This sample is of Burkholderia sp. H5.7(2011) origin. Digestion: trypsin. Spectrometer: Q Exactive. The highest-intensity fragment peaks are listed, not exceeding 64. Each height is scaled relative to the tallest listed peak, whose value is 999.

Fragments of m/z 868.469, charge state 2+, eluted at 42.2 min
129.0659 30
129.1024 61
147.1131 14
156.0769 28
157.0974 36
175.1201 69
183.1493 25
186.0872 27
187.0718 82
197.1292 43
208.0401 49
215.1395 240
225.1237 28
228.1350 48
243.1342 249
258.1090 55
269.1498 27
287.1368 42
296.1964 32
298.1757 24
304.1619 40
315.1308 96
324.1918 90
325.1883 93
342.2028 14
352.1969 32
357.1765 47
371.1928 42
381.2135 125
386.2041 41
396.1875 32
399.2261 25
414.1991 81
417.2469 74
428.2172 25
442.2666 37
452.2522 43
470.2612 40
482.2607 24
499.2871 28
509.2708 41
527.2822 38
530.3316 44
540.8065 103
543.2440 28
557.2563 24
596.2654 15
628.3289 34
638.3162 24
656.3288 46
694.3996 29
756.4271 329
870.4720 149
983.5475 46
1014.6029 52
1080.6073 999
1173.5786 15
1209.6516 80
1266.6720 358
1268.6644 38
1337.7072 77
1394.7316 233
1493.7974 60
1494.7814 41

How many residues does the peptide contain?
Length: 16 residues.

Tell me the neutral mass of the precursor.
Evaluating 2 × (m/z − 1.00728) gives 1734.923 Da.

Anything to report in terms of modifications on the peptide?
Nope.

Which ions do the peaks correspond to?
175.12 [y1 +R], 304.16 [y2 +E], 417.25 [y3 +I], 530.33 [y4 +I], 756.43 [y6 +PE], 870.47 [y7 +N], 983.55 [y8 +L], 1080.61 [y9 +P], 540.81 [y9++], 1209.65 [y10 +E], 1266.67 [y11 +G], 1337.71 [y12 +A], 1394.73 [y13 +G], 1493.80 [y14 +V], 243.13 [b2 +EI], 342.20 [b3 +V], 399.23 [b4 +G], 470.26 [b5 +A], 527.28 [b6 +G], 656.33 [b7 +E], 287.14 [y2-NH3], 225.12 [b2-H2O], 324.19 [b3-H2O], 381.21 [b4-H2O], 452.25 [b5-H2O], 509.27 [b6-H2O], 638.32 [b7-H2O], 215.14 [a2], 442.27 [a5], 499.29 [a6], 628.33 [a7], 129.07 [internal-GA], 129.10 [internal-VG-CO], 157.10 [internal-VG], 186.09 [internal-GAG], 187.07 [internal-GE], 228.14 [internal-LN], 258.11 [internal-AGE], 315.13 [internal-GAGE], 325.19 [internal-PLN]

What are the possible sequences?
EIVGAGEPLNPEIIER (99%)